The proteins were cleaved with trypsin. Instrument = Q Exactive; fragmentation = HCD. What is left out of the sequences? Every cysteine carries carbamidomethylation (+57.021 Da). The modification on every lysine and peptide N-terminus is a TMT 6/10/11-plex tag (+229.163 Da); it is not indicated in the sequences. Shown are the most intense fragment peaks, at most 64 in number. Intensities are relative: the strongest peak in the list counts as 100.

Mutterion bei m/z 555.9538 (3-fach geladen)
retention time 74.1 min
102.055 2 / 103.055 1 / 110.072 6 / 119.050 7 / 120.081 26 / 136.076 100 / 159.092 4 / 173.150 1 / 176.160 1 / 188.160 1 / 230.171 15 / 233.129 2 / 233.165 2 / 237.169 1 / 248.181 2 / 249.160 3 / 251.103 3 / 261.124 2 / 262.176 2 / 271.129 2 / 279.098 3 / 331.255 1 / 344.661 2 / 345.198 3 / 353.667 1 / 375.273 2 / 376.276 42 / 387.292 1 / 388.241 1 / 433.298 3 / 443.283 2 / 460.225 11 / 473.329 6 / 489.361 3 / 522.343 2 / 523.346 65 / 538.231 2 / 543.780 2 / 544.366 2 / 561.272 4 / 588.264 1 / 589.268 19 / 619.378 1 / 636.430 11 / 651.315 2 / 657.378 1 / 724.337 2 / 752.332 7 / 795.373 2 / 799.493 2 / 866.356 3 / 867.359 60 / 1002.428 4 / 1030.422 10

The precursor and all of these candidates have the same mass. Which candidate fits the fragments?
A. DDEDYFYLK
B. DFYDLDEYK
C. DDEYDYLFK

DDEYDYLFK, option C. Matched b and y ions stand at 7 for A, 2 for B and 11 for C.

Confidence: firm
Labelled peaks: 136.076 = imm Y | 523.346 = y2+ | 867.359 = b5+ | 376.276 = y1+ | 120.081 = imm F | 589.268 = b3+ | 230.171 = tag ion | 460.225 = b2+ | 636.430 = y3+ | 1030.422 = b6+ | 752.332 = b4+ | 561.272 = a3+ | 1002.428 = a6+ | 279.098 = int. YD | 251.103 = int. YD-CO | 345.198 = b1+ | 102.055 = imm E | 724.337 = a4+ | 262.176 = y2++ | 799.493 = y4+